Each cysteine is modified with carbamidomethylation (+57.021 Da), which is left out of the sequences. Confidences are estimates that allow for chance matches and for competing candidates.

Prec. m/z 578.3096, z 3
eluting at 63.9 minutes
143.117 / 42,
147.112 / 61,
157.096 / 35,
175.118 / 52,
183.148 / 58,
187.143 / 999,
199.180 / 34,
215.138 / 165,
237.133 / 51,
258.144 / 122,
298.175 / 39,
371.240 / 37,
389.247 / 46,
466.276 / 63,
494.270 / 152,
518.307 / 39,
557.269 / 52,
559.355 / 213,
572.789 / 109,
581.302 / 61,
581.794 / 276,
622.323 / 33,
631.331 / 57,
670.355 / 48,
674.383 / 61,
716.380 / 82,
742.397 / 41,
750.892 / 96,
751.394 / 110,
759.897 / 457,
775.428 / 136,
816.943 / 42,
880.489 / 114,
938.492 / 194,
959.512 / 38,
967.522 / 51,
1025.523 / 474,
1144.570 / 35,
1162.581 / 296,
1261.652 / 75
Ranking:
1. TLSGIVHSYTDGLLTR - 99%
Modified residues: none; Precursor error: -4.9 ppm; Explained intensity: 81%; Backbone bonds with an ion: 11 of 15; Measured neutral mass: 1731.907 Da
What each peak is:
143.117 / 42 (none),
147.112 / 61 (none),
157.096 / 35 (none),
175.118 / 52 (y1),
183.148 / 58 (none),
187.143 / 999 (a2),
199.180 / 34 (none),
215.138 / 165 (b2),
237.133 / 51 (internal-VH),
258.144 / 122 (internal-LSG),
298.175 / 39 (none),
371.240 / 37 (y3-H2O),
389.247 / 46 (y3),
466.276 / 63 (none),
494.270 / 152 (none),
518.307 / 39 (none),
557.269 / 52 (none),
559.355 / 213 (y5),
572.789 / 109 (y10-H2O++),
581.302 / 61 (none),
581.794 / 276 (y10++),
622.323 / 33 (y11-H2O++),
631.331 / 57 (y11++),
670.355 / 48 (none),
674.383 / 61 (y6),
716.380 / 82 (y13++),
742.397 / 41 (none),
750.892 / 96 (y14-H2O++),
751.394 / 110 (y14-H2O++ isotope),
759.897 / 457 (y14++),
775.428 / 136 (y7),
816.943 / 42 (none),
880.489 / 114 (none),
938.492 / 194 (y8),
959.512 / 38 (none),
967.522 / 51 (none),
1025.523 / 474 (y9),
1144.570 / 35 (y10-H2O),
1162.581 / 296 (y10),
1261.652 / 75 (y11)

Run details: The peptides come from proteins digested with trypsin. Which instrument and fragmentation? Orbitrap Fusion Lumos and HCD.